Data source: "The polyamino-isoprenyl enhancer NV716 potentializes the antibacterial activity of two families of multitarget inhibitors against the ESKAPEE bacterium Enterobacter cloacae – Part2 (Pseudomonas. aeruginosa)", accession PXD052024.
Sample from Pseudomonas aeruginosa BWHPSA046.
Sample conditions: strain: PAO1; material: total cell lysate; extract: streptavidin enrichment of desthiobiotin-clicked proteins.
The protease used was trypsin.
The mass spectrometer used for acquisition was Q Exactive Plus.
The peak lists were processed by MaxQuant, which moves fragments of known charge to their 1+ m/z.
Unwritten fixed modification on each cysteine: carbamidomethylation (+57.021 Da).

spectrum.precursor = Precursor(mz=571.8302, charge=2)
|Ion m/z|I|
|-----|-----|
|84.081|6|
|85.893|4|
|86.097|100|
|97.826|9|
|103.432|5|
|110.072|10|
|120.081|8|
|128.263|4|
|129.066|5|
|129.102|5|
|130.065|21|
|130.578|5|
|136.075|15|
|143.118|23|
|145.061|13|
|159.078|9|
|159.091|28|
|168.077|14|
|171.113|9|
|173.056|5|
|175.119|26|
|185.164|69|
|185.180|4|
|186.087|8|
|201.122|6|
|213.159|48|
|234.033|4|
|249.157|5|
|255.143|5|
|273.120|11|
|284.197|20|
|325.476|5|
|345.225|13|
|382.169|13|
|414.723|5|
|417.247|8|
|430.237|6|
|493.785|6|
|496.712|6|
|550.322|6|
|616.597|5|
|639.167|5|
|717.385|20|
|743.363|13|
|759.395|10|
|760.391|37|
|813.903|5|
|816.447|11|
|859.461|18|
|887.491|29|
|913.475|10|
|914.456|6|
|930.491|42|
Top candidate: IVAVGK[Carbamyl]DIER, strong, 85%
PTMs: carbamylation on K6; Precursor error: +0.3 ppm; Matched intensity: 55%; Measured neutral mass: 1141.646 Da
Explained peaks: 86.097 = immonium L/I; 143.118 = internal VA-CO; 171.113 = internal VA; 175.119 = y1; 185.164 = a2; 213.159 = b2; 284.197 = b3; 417.247 = y3; 430.237 = y7++; 743.363 = y6-NH3; 760.391 = y6; 859.461 = y7; 913.475 = y8-NH3; 930.491 = y8